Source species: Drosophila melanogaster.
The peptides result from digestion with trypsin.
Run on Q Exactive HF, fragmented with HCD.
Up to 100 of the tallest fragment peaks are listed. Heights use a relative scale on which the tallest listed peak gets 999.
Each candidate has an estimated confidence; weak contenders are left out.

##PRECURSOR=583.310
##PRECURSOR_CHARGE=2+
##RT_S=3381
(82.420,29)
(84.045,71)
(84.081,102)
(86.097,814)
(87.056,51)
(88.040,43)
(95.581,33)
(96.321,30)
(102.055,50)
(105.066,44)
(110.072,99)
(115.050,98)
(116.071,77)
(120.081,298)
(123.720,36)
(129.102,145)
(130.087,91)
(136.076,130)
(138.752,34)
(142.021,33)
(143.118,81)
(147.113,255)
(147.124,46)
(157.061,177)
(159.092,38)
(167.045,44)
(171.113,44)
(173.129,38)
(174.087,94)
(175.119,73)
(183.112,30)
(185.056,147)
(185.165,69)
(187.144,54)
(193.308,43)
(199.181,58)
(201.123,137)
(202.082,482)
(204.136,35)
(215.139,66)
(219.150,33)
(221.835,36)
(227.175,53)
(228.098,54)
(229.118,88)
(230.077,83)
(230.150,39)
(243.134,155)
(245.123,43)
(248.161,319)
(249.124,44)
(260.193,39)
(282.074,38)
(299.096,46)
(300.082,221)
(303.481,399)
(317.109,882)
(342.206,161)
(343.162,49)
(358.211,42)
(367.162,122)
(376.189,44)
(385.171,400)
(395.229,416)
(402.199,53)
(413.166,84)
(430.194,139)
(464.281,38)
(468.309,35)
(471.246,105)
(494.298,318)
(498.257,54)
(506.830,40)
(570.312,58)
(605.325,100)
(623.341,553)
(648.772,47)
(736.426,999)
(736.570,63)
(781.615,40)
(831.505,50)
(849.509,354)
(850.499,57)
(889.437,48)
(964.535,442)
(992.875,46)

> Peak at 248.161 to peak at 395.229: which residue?
Between the peaks lies a gap of 147.068, matching phenylalanine (F), for which the residue mass is 147.068.

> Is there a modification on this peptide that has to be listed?
No modification to report.

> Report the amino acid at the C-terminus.
Lysine, written K.

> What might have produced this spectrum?
SNDLLEVFTK
Probability correct: 0.99

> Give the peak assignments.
[(84.045, "immonium E-H2O"), (84.081, "immonium K-NH3"), (86.097, "immonium L/I"), (87.056, "immonium N"), (88.040, "immonium D"), (102.055, "immonium E"), (120.081, "immonium F"), (129.102, "y(1)-H2O"), (130.087, "y(1)-NH3"), (147.113, "y(1)"), (174.087, "a(2)"), (185.056, "b(2)-NH3"), (199.181, "internal LL-CO"), (201.123, "internal DL-CO"), (202.082, "b(2)"), (215.139, "internal LE-CO"), (227.175, "internal LL"), (229.118, "internal DL"), (230.077, "internal ND"), (230.150, "y(2)-H2O"), (243.134, "internal LE"), (248.161, "y(2)"), (249.124, "internal FT"), (299.096, "b(3)-H2O"), (300.082, "b(3)-NH3"), (317.109, "b(3)"), (343.162, "internal NDL"), (376.189, "internal EVF"), (395.229, "y(3)"), (402.199, "a(4)"), (413.166, "b(4)-NH3"), (430.194, "b(4)"), (471.246, "internal DLLE"), (494.298, "y(4)"), (605.325, "y(5)-H2O"), (623.341, "y(5)"), (736.426, "y(6)"), (831.505, "y(7)-H2O"), (849.509, "y(7)"), (964.535, "y(8)")]